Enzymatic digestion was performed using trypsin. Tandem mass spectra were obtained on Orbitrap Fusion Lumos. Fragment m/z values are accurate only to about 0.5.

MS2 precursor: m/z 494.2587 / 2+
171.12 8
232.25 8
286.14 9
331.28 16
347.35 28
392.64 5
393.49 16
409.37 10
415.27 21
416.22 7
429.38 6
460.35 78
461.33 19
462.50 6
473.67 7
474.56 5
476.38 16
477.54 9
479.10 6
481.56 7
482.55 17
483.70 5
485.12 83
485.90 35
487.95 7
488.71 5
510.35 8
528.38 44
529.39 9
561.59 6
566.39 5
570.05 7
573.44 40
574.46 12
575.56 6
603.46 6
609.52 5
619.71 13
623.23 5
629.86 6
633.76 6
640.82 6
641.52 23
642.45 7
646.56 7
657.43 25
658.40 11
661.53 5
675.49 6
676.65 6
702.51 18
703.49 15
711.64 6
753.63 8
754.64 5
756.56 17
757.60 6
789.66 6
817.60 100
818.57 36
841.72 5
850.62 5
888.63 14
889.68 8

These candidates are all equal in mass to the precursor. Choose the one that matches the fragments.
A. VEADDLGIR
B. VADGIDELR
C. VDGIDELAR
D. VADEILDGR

D, peptide VADEILDGR.

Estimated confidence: 99%
Annotation: b2 (171.12), y2 (232.25), b3 (286.14), y3 (347.35), y7²⁺ (409.37), b4 (415.27), b4 13C (416.22), y4 (460.35), y4 13C (461.33), parent-H2O²⁺ (485.12), b5-H2O (510.35), b5 (528.38), b5 13C (529.39), y5 (573.44), y5 13C (574.46), b6 (641.52), b6 13C (642.45), y6 (702.51), b7 (756.56), b7 13C (757.60), y7 (817.60), y7 13C (818.57), y8 (888.63), y8 13C (889.68)